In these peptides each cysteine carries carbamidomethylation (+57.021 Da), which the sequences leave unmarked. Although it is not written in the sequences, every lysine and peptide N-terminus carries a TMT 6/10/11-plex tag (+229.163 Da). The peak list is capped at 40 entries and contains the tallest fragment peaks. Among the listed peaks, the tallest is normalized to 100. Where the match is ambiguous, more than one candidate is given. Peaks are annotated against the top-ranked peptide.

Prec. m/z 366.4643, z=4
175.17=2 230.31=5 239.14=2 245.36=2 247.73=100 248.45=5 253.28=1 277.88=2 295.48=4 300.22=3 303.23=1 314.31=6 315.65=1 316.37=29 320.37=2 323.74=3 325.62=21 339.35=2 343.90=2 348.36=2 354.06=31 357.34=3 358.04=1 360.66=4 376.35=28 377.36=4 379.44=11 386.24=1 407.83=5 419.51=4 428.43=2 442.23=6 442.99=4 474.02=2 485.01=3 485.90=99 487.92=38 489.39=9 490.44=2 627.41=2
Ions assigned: b6+++ or y3++ (325.62); y4++ (354.06); y1 (376.35); y1 isotope (377.36); b4++ (379.44); b5++ (407.83); b6++ (487.92); y2 (489.39); y2 isotope (490.44)
Proposed peptide: RSFHGCIK (probable, 95%)
Precursor mass error: +0.0 ppm | Intensity explained: 33% | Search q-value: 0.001 | Organism: Homo sapiens | Residues whose order the peaks leave open: R1-H4

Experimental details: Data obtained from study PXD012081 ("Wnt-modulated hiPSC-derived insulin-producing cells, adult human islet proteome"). The sample under study is from Homo sapiens. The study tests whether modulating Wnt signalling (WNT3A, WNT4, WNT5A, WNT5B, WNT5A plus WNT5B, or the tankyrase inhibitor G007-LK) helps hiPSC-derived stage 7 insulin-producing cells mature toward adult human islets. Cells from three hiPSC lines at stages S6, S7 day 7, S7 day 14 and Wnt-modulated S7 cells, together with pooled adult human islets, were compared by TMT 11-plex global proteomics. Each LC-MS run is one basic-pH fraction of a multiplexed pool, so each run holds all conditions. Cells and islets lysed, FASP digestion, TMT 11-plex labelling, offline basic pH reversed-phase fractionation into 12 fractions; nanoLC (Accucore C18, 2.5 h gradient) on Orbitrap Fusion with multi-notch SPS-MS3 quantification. Conditions of this sample: run type: fraction series; material: hiPSC-derived pancreatic endocrine cells and adult pancreatic islets (mixed in TMT pool); extract: basic pH reversed-phase peptide fraction. Enzymatic digestion was performed using trypsin. How were the spectra acquired? On Orbitrap Fusion, using CID. The fragment scans are low resolution (about ±0.5 m/z).